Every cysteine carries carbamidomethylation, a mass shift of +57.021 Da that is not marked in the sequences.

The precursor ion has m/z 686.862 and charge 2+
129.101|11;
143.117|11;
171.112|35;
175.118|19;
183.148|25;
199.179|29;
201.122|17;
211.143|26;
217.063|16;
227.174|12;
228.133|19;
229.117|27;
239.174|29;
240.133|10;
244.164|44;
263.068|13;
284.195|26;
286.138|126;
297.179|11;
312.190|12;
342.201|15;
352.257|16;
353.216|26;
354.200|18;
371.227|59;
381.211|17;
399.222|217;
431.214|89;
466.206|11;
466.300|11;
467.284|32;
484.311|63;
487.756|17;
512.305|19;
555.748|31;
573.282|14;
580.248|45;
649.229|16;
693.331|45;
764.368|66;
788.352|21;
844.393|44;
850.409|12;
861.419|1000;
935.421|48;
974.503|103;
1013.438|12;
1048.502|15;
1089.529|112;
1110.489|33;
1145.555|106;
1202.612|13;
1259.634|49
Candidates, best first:
1. IGLDLPALNM(+31.99)QR	90%
Modified residues: dioxidation on M10 | Calculated monoisotopic mass: 1371.7180 Da | Explained intensity: 79% | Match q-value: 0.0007 | From protein: Myeloperoxidase (Mpo, P11247) | Position in protein: 553-564 | Protein's organism: Mus musculus | Neutral mass: 1371.709 Da | Residues the ladder does not order: M10-Q11
Ion assignments: 143.12 [a2]; 171.11 [b2]; 175.12 [y1]; 183.15 [internal-LP-CO]; 201.12 [internal-LD-CO]; 211.14 [internal-LP]; 228.13 [internal-LN]; 229.12 [internal-LD]; 284.20 [b3]; 286.14 [internal-GLD]; 342.20 [internal-LDL]; 371.23 [a4]; 381.21 [b4-H2O]; 399.22 [b4]; 431.21 [y7 2+]; 466.21 [y3]; 484.31 [a5]; 487.76 [y8 2+]; 512.31 [b5]; 580.25 [y4]; 693.33 [y5]; 764.37 [y6]; 844.39 [y7-NH3]; 861.42 [y7]; 974.50 [y8]; 1089.53 [y9]; 1202.61 [y10]; 1259.63 [y11]

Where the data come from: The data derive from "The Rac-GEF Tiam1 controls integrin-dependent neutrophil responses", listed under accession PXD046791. Organism: Mus musculus. Experimental condition: material: neutrophils; treatment: fMLP; bait GST-Rac1-G15A; extract: GST-Rac1-G15A pull-down, high-pH reversed-phase fractions. Proteins were digested with trypsin. The spectra come from Orbitrap Fusion Lumos, and fragmentation was by HCD.